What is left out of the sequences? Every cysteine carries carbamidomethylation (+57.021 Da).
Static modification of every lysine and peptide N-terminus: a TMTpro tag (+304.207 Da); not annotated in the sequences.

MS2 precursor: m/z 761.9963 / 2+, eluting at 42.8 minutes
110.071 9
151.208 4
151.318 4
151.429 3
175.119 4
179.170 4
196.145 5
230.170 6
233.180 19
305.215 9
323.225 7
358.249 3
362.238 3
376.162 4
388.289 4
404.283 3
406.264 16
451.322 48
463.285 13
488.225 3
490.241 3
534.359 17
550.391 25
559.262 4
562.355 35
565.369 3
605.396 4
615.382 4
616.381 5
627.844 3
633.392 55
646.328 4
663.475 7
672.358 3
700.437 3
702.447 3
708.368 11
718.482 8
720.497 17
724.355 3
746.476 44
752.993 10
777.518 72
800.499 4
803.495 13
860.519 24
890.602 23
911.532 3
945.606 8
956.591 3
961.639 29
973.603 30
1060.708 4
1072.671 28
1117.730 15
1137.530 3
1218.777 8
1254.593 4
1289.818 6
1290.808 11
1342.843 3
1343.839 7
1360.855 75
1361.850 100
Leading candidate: TGVAIGGIVK
Est. probability: 99%
Formula: C57[13C]14H125N13[15N]4O18; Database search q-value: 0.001; Protein: Unconventional myosin-VIIb (Myo7b, Q99MZ6); Protein positions: 20-29; Organism: Mus musculus; Residues the ladder does not order: none
Identified fragments: y5 777.518 | b4 633.392 | y1 451.322 | b5 746.476 | b3 562.355 | b8 973.603 | y7 961.639 | b9 1072.671 | y2 550.391 | b7 860.519 | y6 890.602 | a3 534.359 | y4 720.497 | b1 406.264 | y9 1117.730 | b2 463.285 | b6 803.495 | prec-H2O 2+ 752.993 | intact tag 305.215 | a8 945.606 | a5 718.482 | y3 663.475 | b4-H2O 615.382 | a4 605.396 | y8 1060.708

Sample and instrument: The specimen is from Mus musculus. Conditions of this sample: extract: streptavidin-enriched biotinylated proteins; fraction: fraction 1. Proteolytic enzyme: trypsin. Fragmentation: HCD.